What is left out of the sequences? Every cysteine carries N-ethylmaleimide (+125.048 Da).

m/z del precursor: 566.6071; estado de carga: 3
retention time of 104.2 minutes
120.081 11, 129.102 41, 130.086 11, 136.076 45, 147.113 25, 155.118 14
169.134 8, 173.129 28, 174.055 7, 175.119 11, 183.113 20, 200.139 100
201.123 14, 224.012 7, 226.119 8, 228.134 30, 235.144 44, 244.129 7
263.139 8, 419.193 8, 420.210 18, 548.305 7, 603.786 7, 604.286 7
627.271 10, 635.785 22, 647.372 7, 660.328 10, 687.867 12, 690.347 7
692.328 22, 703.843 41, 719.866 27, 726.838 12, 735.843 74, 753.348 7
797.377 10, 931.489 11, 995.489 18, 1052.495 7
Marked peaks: 147.113 y1, 420.210 y4, 548.305 y5, 647.372 y6, 1052.495 y9, 635.785 y10^2, 692.328 y11^2, 735.843 y12^2, 228.134 b2, 129.102 y1-H2O, 130.086 y1-NH3, 603.786 y10-CH4SO^2, 627.271 y10-NH3^2, 660.328 y11-CH4SO^2, 703.843 y12-CH4SO^2, 726.838 y12-H2O^2, 200.139 a2, 173.129 LS-CO internal, 183.113 LS-H2O internal, 201.123 LS internal, 419.193 SLW(+31.99) internal, 604.286 y10-CH4SO^2+i
Rank 1: NLSLW(+31.99)EEM(+15.99)VKGSEK, fairly high
Modifications: dioxidation on W5 and oxidation on M8 | Precursor mass error: +1.0 ppm | Matched intensity: 67% | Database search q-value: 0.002 | Protein's organism: Drosophila melanogaster | Measured neutral mass: 1696.799 Da

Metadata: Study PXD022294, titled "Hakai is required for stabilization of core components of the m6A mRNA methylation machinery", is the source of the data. Source species: Drosophila melanogaster. Conditions of this sample: strain: S2R+; material: cells; genotype: control knockdown (lacZ dsRNA). The sample was digested using trypsin. Instrument: Q Exactive Plus, HCD.